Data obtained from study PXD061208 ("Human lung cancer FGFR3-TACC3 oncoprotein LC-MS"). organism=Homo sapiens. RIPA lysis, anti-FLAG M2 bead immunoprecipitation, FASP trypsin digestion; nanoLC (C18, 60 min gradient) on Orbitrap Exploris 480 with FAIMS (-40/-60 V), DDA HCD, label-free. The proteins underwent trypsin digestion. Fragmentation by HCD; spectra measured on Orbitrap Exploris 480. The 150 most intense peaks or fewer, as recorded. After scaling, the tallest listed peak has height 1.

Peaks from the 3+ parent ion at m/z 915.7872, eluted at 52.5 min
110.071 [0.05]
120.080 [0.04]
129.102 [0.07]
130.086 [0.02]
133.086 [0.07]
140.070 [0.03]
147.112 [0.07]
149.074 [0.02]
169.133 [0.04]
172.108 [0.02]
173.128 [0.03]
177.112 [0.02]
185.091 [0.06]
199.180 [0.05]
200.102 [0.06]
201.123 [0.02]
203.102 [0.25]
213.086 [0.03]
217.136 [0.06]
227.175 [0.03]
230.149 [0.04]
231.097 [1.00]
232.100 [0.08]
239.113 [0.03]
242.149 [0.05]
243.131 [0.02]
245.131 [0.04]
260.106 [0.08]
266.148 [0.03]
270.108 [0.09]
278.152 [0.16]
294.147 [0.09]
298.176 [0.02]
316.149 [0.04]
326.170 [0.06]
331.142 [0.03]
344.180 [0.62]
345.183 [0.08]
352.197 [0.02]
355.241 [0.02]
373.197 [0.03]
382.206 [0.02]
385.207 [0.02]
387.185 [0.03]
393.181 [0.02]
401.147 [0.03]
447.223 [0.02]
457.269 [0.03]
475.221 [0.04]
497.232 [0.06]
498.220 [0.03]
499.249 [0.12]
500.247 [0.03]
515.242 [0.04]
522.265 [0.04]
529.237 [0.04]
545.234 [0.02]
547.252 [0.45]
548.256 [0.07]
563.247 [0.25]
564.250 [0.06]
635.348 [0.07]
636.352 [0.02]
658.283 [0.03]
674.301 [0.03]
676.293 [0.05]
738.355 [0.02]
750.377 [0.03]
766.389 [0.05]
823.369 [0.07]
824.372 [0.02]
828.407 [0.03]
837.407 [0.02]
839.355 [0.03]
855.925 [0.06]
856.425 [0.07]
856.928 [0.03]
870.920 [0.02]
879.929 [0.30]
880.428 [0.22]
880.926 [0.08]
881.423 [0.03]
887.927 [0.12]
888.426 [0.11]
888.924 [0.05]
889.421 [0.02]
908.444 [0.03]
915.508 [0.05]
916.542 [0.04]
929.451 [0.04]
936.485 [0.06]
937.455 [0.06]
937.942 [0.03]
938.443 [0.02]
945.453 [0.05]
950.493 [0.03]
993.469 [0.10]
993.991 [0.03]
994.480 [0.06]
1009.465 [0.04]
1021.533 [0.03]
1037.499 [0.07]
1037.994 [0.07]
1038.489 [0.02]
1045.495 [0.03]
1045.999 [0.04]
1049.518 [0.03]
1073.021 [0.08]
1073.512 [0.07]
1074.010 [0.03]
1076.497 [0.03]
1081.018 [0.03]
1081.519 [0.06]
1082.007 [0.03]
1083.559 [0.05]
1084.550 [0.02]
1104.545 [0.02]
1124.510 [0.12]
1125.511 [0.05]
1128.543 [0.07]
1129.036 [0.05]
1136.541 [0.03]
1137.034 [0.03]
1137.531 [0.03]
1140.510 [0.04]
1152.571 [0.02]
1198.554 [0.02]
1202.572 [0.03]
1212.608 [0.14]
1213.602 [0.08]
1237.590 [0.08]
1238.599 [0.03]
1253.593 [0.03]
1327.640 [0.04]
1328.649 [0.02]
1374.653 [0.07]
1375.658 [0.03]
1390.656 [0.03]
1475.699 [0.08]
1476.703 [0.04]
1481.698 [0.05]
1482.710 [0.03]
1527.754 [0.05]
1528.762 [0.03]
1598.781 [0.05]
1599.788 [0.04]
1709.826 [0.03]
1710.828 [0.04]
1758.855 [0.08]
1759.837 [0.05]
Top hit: TELLQASLDPSVTHLM[Oxidation]GLFEPGDMK [80%] or TELLQASLDP[Oxidation]SVTHLMGLFEPGDMK [20%]
From protein: Alkaline phosphatase, germ cell type (ALPG, P10696)
Peak assignments under the best match: 147.112 -> y1 +K; 278.152 -> y2 +M; 393.181 -> y3 +D; 547.252 -> y5 +PG; 676.293 -> y6 +E; 823.369 -> y7 +F; 993.469 -> y9 +GL; 497.232 -> y9^2; 1140.510 -> y10 +M[Oxidation]; 1253.593 -> y11 +L; 1390.656 -> y12 +H; 887.927 -> y16^2; 945.453 -> y17^2 +D; 1045.495 -> y19^2 +SL; 1081.018 -> y20^2 +A; 231.097 -> b2 +TE; 344.180 -> b3 +L; 457.269 -> b4 +L; 129.102 -> y1-18; 130.086 -> y1-17; 529.237 -> y5-18; 658.283 -> y6-18; 855.925 -> y16-64^2; 1136.541 -> y21-17^2; 213.086 -> b2-18; 326.170 -> b3-18; 203.102 -> a2; 172.108 -> internal QA-28; 173.128 -> internal SL-28; 185.091 -> internal PS; 199.180 -> internal LL-28; 200.102 -> internal QA; 201.123 -> internal SL; 227.175 -> internal LL; 239.113 -> internal TH; 242.149 -> internal LQ; 243.131 -> internal EL; 270.108 -> internal PGD; 316.149 -> internal SLD; 352.197 -> internal THL; 385.207 -> internal PSVT; 387.185 -> internal ASLD; 401.147 -> internal PGDM; 447.223 -> internal GLFE; 522.265 -> internal PSVTH; 635.348 -> internal PSVTHL; 110.071 -> H immonium; 120.080 -> F immonium; 232.100 -> b2 13C; 345.183 -> b3 13C; 548.256 -> y5 13C; 636.352 -> internal PSVTHL 13C; 824.372 -> y7 13C; 856.425 -> y16-64^2 13C; 856.928 -> y16-64^2 13C2; 888.426 -> y16^2 13C; 888.924 -> y16^2 13C2; 889.421 -> y16^2 13C3; 994.480 -> y9 13C; 1045.999 -> y19^2 13C; 1081.519 -> y20^2 13C; 1137.034 -> y21-17^2 13C; 1137.531 -> y21-17^2 13C2